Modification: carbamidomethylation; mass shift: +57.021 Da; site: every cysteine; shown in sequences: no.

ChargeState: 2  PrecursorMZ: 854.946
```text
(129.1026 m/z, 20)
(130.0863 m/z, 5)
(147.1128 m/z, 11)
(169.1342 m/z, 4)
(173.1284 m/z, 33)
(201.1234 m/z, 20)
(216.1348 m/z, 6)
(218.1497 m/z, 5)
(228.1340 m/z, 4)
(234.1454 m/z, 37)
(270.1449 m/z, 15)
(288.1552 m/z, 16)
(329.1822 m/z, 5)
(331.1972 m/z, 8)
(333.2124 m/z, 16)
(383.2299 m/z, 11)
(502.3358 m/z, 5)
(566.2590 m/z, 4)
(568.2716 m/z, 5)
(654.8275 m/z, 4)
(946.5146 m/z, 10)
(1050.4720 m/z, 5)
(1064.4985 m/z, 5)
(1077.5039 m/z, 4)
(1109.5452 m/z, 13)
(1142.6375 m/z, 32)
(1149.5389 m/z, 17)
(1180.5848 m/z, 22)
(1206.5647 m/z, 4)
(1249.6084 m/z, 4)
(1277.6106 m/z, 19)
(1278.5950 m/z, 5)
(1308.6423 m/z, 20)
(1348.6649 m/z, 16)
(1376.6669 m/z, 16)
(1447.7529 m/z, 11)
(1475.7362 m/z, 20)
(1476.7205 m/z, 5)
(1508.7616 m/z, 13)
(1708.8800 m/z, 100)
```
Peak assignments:
147.11  y(1)
234.15  y(2)
333.21  y(3)
1109.55  y(11)
1180.58  y(12)
1308.64  y(13)
654.83  y(13)²⁺
1508.76  y(15)
201.12  b(2)
288.16  b(3)
1050.47  b(11)
1149.54  b(12)
1277.61  b(13)
1376.67  b(14)
1475.74  b(15)
129.10  y(1)-H2O
130.09  y(1)-NH3
216.13  y(2)-H2O
270.14  b(3)-H2O
383.23  b(4)-H2O
173.13  a(2)
1249.61  a(13)
1447.75  a(15)
1708.88  precursor
228.13  int VQ
329.18  int SIQ
Suggested sequence: SISIQAGENGAVQVVSK with a sodium ion in place of a proton (+21.982 Da) (unlocalised) 90%
Protein: Ribosomal eL28/Mak16 domain-containing protein (BJF96_g4611, A0A2J8DQP3) | Position in protein: 59-75 | Species: Verticillium dahliae | Neutral mass: 1707.877 Da

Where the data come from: The sample originates from Verticillium dahliae JR2. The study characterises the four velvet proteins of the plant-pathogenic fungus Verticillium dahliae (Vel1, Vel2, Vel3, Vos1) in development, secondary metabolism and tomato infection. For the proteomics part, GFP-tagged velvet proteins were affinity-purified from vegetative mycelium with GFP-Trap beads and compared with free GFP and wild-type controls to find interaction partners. Sample details: strain: JR2; material: mycelium; medium: potato dextrose medium; time: 72 h growth; extract: GFP-Trap affinity pull-down. Digestion protease: trypsin. The instrument used was Q Exactive HF. Multiply charged fragments may be listed at their singly charged m/z, since the data were charge-deconvoluted.